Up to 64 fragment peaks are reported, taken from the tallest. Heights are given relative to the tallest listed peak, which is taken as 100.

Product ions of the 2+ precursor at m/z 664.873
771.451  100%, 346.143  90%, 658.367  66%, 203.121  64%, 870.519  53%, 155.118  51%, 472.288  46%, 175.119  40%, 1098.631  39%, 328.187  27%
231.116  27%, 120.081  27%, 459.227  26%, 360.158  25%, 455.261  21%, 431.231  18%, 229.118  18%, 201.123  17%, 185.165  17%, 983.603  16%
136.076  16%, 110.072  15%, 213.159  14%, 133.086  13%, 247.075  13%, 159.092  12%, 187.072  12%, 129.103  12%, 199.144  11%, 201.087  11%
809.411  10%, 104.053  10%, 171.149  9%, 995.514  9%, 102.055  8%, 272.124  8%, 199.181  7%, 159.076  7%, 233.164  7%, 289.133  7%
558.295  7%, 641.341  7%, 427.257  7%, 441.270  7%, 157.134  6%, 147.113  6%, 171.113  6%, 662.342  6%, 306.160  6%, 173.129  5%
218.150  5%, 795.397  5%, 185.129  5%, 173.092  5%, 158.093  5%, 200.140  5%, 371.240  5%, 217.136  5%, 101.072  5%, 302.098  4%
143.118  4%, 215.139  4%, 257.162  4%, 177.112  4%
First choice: VMDLVIWPTVR
Est. probability: 0.99
PTMs: none
Molecular formula: C62H101N15O15S
Explained intensity: 71%
Bond coverage: 7 of 10
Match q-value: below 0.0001
Stretches of unproven order: V1-M2, P8-V10
Interpreted peaks:
771.451  100% (y6), 346.143  90% (b3), 658.367  66% (y5), 203.121  64% (a2), 870.519  53% (y7), 155.118  51% (unknown), 472.288  46% (y4), 175.119  40% (y1), 1098.631  39% (y9), 328.187  27% (int DLV)
231.116  27% (b2), 120.081  27% (unknown), 459.227  26% (b4), 360.158  25% (int MDL), 455.261  21% (y4-NH3), 431.231  18% (a4), 229.118  18% (int DL), 201.123  17% (int TV), 185.165  17% (int LV-CO), 983.603  16% (y8)
136.076  16% (unknown), 110.072  15% (unknown), 213.159  14% (int LV), 133.086  13% (unknown), 247.075  13% (int MD), 159.092  12% (Imm-W), 187.072  12% (unknown), 129.103  12% (unknown), 199.144  11% (unknown), 201.087  11% (unknown)
809.411  10% (unknown), 104.053  10% (Imm-M), 171.149  9% (unknown), 995.514  9% (unknown), 102.055  8% (unknown), 272.124  8% (unknown), 199.181  7% (unknown), 159.076  7% (unknown), 233.164  7% (unknown), 289.133  7% (unknown)
558.295  7% (b5), 641.341  7% (y5-NH3), 427.257  7% (unknown), 441.270  7% (int DLVI), 157.134  6% (unknown), 147.113  6% (unknown), 171.113  6% (unknown), 662.342  6% (unknown), 306.160  6% (unknown), 173.129  5% (int TV-CO)
218.150  5% (unknown), 795.397  5% (unknown), 185.129  5% (unknown), 173.092  5% (unknown), 158.093  5% (y1-NH3), 200.140  5% (unknown), 371.240  5% (unknown), 217.136  5% (unknown), 101.072  5% (unknown), 302.098  4% (unknown)
143.118  4% (unknown), 215.139  4% (unknown), 257.162  4% (y2-NH3), 177.112  4% (unknown)

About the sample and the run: Protease for the digest: trypsin. The measurements were made on Q Exactive.